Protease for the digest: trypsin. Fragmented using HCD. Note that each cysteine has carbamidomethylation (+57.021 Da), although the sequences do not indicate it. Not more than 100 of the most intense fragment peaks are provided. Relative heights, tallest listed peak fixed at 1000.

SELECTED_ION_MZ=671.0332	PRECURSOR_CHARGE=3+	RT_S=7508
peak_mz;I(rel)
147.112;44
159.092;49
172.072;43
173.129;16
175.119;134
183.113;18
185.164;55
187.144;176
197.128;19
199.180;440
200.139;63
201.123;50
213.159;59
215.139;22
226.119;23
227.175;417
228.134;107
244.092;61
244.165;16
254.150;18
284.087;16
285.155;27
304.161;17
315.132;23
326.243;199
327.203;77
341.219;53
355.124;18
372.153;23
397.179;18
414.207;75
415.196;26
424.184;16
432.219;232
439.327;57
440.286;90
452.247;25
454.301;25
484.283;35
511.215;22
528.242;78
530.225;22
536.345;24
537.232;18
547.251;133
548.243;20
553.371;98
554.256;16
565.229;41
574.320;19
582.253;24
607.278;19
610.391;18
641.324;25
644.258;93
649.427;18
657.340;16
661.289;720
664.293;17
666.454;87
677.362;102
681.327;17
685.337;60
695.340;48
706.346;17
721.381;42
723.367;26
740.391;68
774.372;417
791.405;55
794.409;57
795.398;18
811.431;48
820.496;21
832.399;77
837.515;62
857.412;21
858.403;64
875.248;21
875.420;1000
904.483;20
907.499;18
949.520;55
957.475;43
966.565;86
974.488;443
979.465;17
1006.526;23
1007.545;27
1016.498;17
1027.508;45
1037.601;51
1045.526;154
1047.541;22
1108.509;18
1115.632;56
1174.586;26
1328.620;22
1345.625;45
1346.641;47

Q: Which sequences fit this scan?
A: IIVINLGNEAVTINDQER
Confidence: 99%
Other possibilities: none in contention

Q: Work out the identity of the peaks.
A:
m/z 175.119: y(1)
m/z 304.161: y(2)
m/z 432.219: y(3)
m/z 547.251: y(4)
m/z 661.289: y(5)
m/z 774.372: y(6)
m/z 875.420: y(7)
m/z 974.488: y(8)
m/z 1045.526: y(9)
m/z 1345.625: y(12)
m/z 227.175: b(2)
m/z 326.243: b(3)
m/z 439.327: b(4)
m/z 553.371: b(5)
m/z 666.454: b(6)
m/z 837.515: b(8)
m/z 966.565: b(9)
m/z 1037.601: b(10)
m/z 414.207: y(3)-H2O
m/z 415.196: y(3)-NH3
m/z 530.225: y(4)-NH3
m/z 644.258: y(5)-NH3
m/z 857.412: y(7)-H2O
m/z 1027.508: y(9)-H2O
m/z 536.345: b(5)-NH3
m/z 649.427: b(6)-NH3
m/z 820.496: b(8)-NH3
m/z 199.180: a(2)
m/z 172.072: int. GN
m/z 173.129: int. VT-CO
m/z 183.113: int. VT-H2O
m/z 185.164: int. IV-CO
m/z 187.144: int. TI-CO
m/z 197.128: int. TI-H2O
m/z 200.139: int. IN-CO
m/z 201.123: int. VT
m/z 213.159: int. IV
m/z 215.139: int. TI
m/z 228.134: int. IN
m/z 244.092: int. NE
m/z 285.155: int. NLG
m/z 315.132: int. NEA
m/z 327.203: int. VIN
m/z 341.219: int. INL
m/z 372.153: int. GNEA
m/z 440.286: int. IVIN

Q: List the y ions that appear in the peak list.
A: y1, y2, y3, y4, y5, y6, y7, y8, y9 and y12.

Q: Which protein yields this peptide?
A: Deoxyuridine 5'-triphosphate nucleotidohydrolase (dut, P61906, Bdellovibrio bacteriovorus), residues 96 to 113.

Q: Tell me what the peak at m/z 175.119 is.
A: It is y(1) at m/z 175.119: the last residue (R), charge 1+.

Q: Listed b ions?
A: b2, b3, b4, b5, b6, b8, b9 and b10.